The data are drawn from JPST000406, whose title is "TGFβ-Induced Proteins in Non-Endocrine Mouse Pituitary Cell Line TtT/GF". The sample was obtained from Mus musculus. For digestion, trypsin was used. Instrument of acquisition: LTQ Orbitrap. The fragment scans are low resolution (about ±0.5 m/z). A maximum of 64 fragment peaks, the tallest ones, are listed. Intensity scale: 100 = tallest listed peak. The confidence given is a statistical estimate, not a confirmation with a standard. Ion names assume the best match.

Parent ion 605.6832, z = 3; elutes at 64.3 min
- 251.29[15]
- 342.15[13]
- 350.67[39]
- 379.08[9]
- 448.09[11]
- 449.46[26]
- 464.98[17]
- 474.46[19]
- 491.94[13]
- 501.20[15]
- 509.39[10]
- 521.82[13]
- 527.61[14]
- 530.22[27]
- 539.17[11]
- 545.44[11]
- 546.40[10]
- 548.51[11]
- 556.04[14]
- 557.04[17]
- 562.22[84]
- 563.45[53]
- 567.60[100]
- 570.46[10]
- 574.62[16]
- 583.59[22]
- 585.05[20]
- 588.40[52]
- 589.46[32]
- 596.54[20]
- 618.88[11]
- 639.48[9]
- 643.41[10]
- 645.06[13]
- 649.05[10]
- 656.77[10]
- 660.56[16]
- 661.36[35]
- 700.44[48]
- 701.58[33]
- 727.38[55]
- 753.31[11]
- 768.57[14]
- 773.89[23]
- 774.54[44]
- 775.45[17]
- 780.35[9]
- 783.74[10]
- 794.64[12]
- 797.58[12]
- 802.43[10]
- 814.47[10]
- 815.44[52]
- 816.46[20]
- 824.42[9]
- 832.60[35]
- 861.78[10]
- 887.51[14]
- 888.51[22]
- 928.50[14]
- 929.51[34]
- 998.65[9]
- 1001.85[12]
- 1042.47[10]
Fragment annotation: 474.46 [y4], 700.44 [y6 +PE], 350.67 [y6++], 815.44 [y7 +D], 928.50 [y8 +L], 464.98 [y8++], 727.38 [y13++], 567.60 [y15+++ +LK(+6)], 661.36 [b6], 774.54 [b7 +I], 887.51 [b8 +L], 643.41 [b6-H2O], 491.94 [b9-H2O++], 775.45 [b7 iso1], 816.46 [y7 iso1]
Possible identities: {"DLK(+6)PSNILLDPELHAK(+6)": "very likely"}
Modified residues: a heavy SILAC label on K3 and a heavy SILAC label on K16; Molecular formula: C69[13C]12H135N21O25; Mass error: -3.5 ppm; Share of listed intensity explained: 36%; Cleavages seen: 8 of 15; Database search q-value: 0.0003; Organism: Mus musculus; Measured neutral mass: 1814.028 Da; Residues the ladder does not order: L2-K3, P4-N6, P11-E12, L13-K16